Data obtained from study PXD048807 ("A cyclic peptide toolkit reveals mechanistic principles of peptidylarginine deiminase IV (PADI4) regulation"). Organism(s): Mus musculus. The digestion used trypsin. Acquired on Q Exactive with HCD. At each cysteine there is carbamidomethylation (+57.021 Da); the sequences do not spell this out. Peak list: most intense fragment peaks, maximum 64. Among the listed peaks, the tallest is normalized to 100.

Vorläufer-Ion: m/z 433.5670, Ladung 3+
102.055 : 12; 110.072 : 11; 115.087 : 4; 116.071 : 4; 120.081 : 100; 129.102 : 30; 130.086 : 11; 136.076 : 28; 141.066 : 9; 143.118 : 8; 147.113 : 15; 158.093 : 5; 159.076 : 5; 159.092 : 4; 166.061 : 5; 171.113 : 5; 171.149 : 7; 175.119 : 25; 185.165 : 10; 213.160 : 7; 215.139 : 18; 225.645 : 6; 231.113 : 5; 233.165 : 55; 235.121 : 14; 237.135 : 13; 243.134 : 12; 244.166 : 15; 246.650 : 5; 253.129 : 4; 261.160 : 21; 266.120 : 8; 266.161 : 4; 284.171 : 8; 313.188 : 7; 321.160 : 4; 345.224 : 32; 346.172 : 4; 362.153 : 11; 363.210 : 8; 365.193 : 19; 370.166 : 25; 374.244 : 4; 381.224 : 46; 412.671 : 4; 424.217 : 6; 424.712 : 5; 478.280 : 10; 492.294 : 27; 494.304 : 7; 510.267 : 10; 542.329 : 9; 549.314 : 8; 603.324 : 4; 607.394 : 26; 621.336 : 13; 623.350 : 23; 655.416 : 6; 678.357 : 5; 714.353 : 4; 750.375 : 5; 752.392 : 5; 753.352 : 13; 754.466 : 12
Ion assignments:
* 175.119 = y1
* 345.224 = y3
* 492.294 = y4
* 246.650 = y4^2+
* 621.336 = y5
* 750.375 = y6
* 237.135 = b2
* 365.193 = b3
* 478.280 = b4
* 549.314 = b5
* 678.357 = b6
* 158.093 = y1-NH3
* 603.324 = y5-H2O
* 313.188 = int QLA
* 102.055 = immonium E
* 110.072 = immonium H
* 120.081 = immonium F
Hits:
1) VHQLAEEFGLR (0.99)
Theoretical neutral mass: 1297.6779 Da; Precursor mass error: +1.0 ppm; Share of listed intensity explained: 35%; From protein: DNA-binding protein SMUBP-2 (Ighmbp2, P40694); Location: 756-766; Measured neutral mass: 1297.679 Da; Residues whose order the peaks leave open: V1-H2, G9-L10